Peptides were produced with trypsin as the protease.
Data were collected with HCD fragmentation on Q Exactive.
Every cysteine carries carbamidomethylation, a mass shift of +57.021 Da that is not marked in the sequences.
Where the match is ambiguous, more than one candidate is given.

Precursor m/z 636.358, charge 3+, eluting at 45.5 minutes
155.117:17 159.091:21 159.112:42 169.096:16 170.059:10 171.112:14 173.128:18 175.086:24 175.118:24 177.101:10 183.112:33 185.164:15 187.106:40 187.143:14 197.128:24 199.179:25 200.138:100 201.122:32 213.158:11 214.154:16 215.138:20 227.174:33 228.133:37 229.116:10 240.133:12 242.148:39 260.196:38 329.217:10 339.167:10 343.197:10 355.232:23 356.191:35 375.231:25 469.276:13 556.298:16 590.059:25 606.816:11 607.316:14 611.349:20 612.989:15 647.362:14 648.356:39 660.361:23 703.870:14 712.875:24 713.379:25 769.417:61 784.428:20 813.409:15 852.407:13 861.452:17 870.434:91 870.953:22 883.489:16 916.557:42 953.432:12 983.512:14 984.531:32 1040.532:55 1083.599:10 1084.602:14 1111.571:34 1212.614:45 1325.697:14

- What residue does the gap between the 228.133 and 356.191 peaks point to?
  Here the gap is 128.058, a match for glutamine (Q) with its residue mass of 128.059.

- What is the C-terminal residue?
  Lysine, i.e. K.

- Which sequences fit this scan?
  {"NLQLLLTAGIGSDHVDLK": "99%"}

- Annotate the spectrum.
  260.196 = y2; 611.349 = y5; 813.409 = y7; 870.434 = y8; 983.512 = y9; 1040.532 = y10; 1111.571 = y11; 1212.614 = y12; 606.816 = y12++; 1325.697 = y13; 228.133 = b2; 356.191 = b3; 469.276 = b4; 852.407 = y8-H2O; 339.167 = b3-NH3; 200.138 = a2; 242.148 = internal AGI; 343.197 = internal LTAG; 355.232 = internal LQL; 607.316 = y12++ M+1

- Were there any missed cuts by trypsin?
  It has none.